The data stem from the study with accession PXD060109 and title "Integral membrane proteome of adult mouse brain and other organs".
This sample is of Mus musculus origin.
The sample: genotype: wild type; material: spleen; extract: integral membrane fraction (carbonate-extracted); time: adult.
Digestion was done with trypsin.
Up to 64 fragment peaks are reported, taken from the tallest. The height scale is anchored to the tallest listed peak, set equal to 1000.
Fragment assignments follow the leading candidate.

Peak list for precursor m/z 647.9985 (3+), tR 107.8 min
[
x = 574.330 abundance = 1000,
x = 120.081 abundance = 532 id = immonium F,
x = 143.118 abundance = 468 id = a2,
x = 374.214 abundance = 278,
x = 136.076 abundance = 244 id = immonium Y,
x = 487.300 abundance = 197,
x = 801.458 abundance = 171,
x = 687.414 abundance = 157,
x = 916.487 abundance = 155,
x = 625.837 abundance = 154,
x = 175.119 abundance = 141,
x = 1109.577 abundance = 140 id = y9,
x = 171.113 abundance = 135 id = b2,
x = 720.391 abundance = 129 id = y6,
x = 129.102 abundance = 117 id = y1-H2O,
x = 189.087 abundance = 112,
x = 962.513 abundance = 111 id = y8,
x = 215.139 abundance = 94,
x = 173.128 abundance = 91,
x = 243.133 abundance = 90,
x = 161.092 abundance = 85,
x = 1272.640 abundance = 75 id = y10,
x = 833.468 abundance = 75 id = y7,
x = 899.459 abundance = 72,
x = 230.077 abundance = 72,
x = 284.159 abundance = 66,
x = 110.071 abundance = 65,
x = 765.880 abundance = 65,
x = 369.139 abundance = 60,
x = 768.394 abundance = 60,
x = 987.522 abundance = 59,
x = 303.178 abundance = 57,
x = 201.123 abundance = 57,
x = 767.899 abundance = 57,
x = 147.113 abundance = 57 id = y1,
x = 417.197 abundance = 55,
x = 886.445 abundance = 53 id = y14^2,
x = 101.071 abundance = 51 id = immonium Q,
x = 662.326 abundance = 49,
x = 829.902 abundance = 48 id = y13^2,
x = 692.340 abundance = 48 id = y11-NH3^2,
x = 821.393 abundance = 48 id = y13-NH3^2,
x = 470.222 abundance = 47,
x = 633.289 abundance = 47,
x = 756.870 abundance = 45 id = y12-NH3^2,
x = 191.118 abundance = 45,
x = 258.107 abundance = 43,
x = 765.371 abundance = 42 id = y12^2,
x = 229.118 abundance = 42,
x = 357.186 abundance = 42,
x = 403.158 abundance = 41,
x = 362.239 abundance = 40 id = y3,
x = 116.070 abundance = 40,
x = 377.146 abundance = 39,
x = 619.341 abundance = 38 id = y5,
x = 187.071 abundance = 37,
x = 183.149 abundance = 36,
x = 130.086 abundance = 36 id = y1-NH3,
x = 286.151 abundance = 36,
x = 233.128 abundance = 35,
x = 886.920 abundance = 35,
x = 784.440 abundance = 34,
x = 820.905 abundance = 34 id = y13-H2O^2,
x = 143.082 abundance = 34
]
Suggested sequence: GILEEQYFELTQESKK (99%)
Modifications: none; Molecular formula: C87H136N20O30; Calculated mass: 1940.9731 Da; Matched intensity: 38%; Backbone bonds with an ion: 11 of 15; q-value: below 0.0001; Source protein: Rho-associated protein kinase 1 (Rock1, P70335); Species: Mus musculus; Precursor neutral mass: 1940.974 Da; Order not fixed by the main ion series: G1-I2, E5-Q6, Q12-E13, S14-K15
Probably mixed in: TSIDAYDNFDNISLAQR, charge 3, m/z 648.31; its peaks: 175.119 y1; 189.087 b2; 303.178 y2; 374.214 y3; 417.197 b4; 487.300 y4; 574.330 y5; 687.414 y6; 801.458 y7; 916.487 y8